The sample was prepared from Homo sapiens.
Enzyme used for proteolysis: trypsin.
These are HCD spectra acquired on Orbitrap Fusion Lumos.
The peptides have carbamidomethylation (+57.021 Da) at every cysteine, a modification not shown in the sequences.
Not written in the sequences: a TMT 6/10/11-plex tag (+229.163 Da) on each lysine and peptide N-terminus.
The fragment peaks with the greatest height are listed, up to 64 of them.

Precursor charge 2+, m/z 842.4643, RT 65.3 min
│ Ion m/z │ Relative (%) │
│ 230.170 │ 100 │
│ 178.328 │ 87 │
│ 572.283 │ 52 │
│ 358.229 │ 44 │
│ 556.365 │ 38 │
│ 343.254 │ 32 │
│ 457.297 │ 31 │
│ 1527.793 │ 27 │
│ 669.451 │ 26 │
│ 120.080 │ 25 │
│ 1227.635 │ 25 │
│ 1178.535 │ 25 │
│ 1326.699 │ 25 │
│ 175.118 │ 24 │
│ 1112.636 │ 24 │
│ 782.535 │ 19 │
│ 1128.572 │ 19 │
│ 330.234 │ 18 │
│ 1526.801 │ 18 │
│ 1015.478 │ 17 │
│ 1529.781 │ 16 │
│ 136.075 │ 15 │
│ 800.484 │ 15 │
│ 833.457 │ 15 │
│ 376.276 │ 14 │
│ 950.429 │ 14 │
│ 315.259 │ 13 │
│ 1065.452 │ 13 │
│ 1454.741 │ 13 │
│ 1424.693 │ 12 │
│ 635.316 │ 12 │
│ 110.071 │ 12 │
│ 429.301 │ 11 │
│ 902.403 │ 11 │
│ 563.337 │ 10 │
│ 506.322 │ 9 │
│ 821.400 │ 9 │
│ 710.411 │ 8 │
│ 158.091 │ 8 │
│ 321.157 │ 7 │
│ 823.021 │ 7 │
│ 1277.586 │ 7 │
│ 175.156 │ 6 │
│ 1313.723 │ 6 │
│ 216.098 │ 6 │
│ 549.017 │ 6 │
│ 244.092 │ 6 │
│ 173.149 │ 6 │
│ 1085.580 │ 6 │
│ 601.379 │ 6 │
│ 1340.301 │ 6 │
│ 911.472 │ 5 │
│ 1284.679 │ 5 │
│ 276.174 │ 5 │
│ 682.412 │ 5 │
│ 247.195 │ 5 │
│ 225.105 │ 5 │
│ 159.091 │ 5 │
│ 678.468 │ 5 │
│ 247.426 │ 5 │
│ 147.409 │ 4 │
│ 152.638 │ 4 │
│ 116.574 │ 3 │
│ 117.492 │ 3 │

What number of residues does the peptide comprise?
A total of 12 residues.

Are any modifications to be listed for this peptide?
No.

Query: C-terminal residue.
Arginine, R.

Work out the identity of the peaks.
y1 175.118
y4 572.283
y7 902.403
y8 1015.478
y9 1128.572
y10 1227.635
y11 1326.699
b1 358.229
b2 457.297
b3 556.365
b4 669.451
b5 782.535
b8 1112.636
y1-NH3 158.091
y2-NH3 321.157
a1 330.234
a2 429.301
precursor-H2O^2+ 833.457
int. SQ 216.098
int. QD 244.092
imm F 120.080
imm Y 136.075
whole tag 230.170

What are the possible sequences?
QVVILSQDSFYR
Match confidence: 99%

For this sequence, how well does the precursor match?
Since the calculated m/z is 842.4670, the error works out to -3.2 ppm.

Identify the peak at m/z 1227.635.
The peak at m/z 1227.635 is y10: the last 10 residues (VILSQDSFYR), charge 1+.